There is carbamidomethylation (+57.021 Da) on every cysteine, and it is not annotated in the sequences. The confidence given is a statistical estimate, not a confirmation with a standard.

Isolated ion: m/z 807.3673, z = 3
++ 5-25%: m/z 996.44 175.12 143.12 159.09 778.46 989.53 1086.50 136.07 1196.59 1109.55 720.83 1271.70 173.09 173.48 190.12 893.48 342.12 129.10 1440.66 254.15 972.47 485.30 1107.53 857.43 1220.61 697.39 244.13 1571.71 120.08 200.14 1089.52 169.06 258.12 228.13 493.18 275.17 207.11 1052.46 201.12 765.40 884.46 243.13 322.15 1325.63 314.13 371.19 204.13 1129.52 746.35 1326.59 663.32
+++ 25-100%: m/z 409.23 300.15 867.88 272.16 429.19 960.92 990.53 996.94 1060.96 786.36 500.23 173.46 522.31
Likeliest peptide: [+42.0106]-SGIEAWYMDESSEDQKLPHR 99%
Modifications: acetylation on the N-terminus
Elemental formula: C104H154N28O37S
Precursor error: +2.1 ppm
Explained intensity: 62%
From protein: 1,2-dihydroxy-3-keto-5-methylthiopentene dioxygenase (H4Q32_011528, A0ABQ8LVV5)
Protein's organism: Labeo rohita
Precursor neutral mass: 2419.080 Da
Residues whose order the peaks leave open: S1-I3, S12-E13, Q15-K16, P18-H19
Marked peaks: immonium Y (136.07), immonium W (159.09), b2-H2O+ (169.06), y1+ (175.12), int(IE) (243.13), int(AW) (258.12), a3+ (272.16), b3+ (300.15), int(GIEA) (371.19), y3+ (409.23), b4+ (429.19), b5+ (500.23), y4+ (522.31), y11++ (663.32), y12++ (720.83), y6+ (778.46), y13++ (786.36), y14++ (867.88), y7+ (893.48), y15++ (960.92), y16++ (996.44), y16++ isotope (996.94), y17-NH3++ (1052.46), y17++ (1060.96), y9+ (1109.55), y10+ (1196.59), y11+ (1325.63), y12+ (1440.66), y13+ (1571.71)

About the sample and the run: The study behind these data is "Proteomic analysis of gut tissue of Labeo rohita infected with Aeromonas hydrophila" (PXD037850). This sample is of Labeo rohita origin. Recorded for this sample: material: intestine tissue; treatment: vehicle (PBS injection); time: 48 hours post infection. The digest was prepared with trypsin. Instrument: Orbitrap Fusion (fragmentation by HCD).